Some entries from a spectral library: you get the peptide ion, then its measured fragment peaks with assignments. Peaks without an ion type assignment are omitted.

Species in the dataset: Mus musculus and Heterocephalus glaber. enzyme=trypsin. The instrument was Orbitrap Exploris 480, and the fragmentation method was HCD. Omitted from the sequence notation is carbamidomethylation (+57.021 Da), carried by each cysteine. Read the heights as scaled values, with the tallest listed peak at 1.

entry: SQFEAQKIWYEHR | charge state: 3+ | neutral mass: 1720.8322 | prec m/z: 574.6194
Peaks
1159.611 0.099 <y8>
1031.534 0.377 <y7>
903.450 0.616 <y6>
809.398 0.105 <y12-NH3++>
790.365 1.000 <y5>
773.338 0.083 <y5-NH3>
753.880 0.313 <y11++>
680.345 0.219 <y10++>
671.347 0.108 <y10-H2O++>
615.823 0.194 <y9++>
604.285 0.453 <y4>
571.799 0.112 <y8-NH3++>
571.302 0.074 <y8-H2O++>
441.219 0.130 <y3>
348.155 0.086 <internal FEA>
312.178 0.362 <y2>
277.119 0.170 <internal FE>
249.123 0.125 <internal FE-CO>
216.099 0.544 <b2>
199.072 0.074 <b2-NH3>
175.120 0.159 <y1>
159.092 0.088 <imm W>
136.076 0.126 <imm Y>
120.081 0.135 <imm F>
110.072 0.077 <imm H>
Probability: 99%

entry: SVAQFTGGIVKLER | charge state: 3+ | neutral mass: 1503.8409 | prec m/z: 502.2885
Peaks
1119.652 0.252 <y10>
972.587 0.333 <y9>
871.540 0.352 <y8>
644.411 0.310 <y5>
615.854 0.268 <y11-NH3++>
560.331 0.359 <y10++>
545.342 0.150 <y4>
486.794 0.241 <y9++>
436.276 0.181 <y8++>
187.108 0.544 <b2>
175.119 0.318 <y1>
159.112 1.000 <a2>
120.081 0.673 <imm F>
Probability: 99%

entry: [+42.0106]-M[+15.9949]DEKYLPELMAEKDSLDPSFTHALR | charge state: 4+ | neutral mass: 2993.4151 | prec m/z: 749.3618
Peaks
1064.457 0.260 <b8>
1043.532 0.171 <y9>
1034.476 0.297 <b17++ isotope>
1033.972 0.188 <b17++>
928.501 0.646 <y8>
909.446 0.119 <y16++>
838.367 0.419 <b6>
831.445 0.275 <y7>
745.105 0.111 <precursor-NH3++++>
744.418 0.393 <y6>
743.884 0.102 <y13++>
725.285 0.201 <b5>
661.280 0.092 <b5-CH4SO>
597.348 0.425 <y5>
496.301 0.322 <y4>
464.754 1.000 <y8++>
416.228 0.094 <y7++>
359.242 0.218 <y3>
299.178 0.097 <y5++>
227.103 0.112 <internal PE>
190.054 0.231 <b1>
175.120 0.131 <y1>
136.076 0.104 <imm Y>
120.081 0.262 <imm F>
Probability: 99%

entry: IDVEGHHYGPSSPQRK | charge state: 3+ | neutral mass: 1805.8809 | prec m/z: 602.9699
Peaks
1156.605 0.272 <y10>
1019.520 0.578 <y9>
856.459 0.817 <y8>
847.408 1.000 <y15++>
838.391 0.188 <y15-H2O++>
799.448 0.254 <y7>
790.393 0.593 <y14++ isotope>
789.897 0.530 <y14++>
780.894 0.121 <y14-H2O++>
740.361 0.564 <y13++>
731.358 0.183 <y13-H2O++>
702.389 0.122 <y6>
675.841 0.419 <y12++>
667.319 0.128 <y12-NH3++>
647.317 0.218 <y11++>
615.358 0.124 <y5>
578.799 0.195 <y10++>
528.327 0.294 <y4>
400.226 0.227 <y7++>
229.118 0.581 <b2>
201.124 0.318 <a2>
110.072 0.189 <imm H>
Probability: 99%

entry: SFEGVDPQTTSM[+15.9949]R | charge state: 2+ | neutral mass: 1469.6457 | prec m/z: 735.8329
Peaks
1236.541 0.098 <y11>
1107.507 0.199 <y10>
1050.497 0.054 <y9>
1043.512 0.214 <y10-CH4SO>
986.491 0.044 <y9-CH4SO>
951.422 0.410 <y8>
887.422 0.350 <y8-CH4SO>
836.394 0.977 <y7>
772.395 1.000 <y7-CH4SO>
739.335 0.059 <y6>
611.284 0.130 <y5>
547.287 0.063 <y5-CH4SO>
510.235 0.060 <y4>
476.217 0.046 <y8++>
421.171 0.174 <b4>
418.702 0.179 <y7++>
409.187 0.061 <y3>
403.163 0.061 <b4-H2O>
401.167 0.132 <internal EGVD>
364.151 0.109 <b3>
286.141 0.041 <internal EGV>
277.120 0.057 <internal FE>
268.130 0.061 <internal EGV-H2O>
235.108 0.455 <b2>
226.120 0.047 <internal PQ>
207.113 0.828 <a2>
187.072 0.082 <internal EG>
120.081 0.068 <imm F>
Probability: 99%

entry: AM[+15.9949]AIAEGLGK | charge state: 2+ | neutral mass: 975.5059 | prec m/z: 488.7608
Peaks
758.442 1.000 <y8>
574.320 0.660 <y6>
503.282 0.191 <y5>
456.763 0.301 <precursor-CH4SO++>
374.241 0.322 <y4>
290.118 0.269 <b3>
258.109 0.147 <internal AEG>
228.134 0.157 <internal GLG>
219.081 0.593 <b2>
204.134 0.310 <y2>
191.086 0.157 <a2>
155.082 0.340 <b2-CH4SO>
147.113 0.207 <y1>
129.103 0.314 <y1-H2O>
Probability: 99%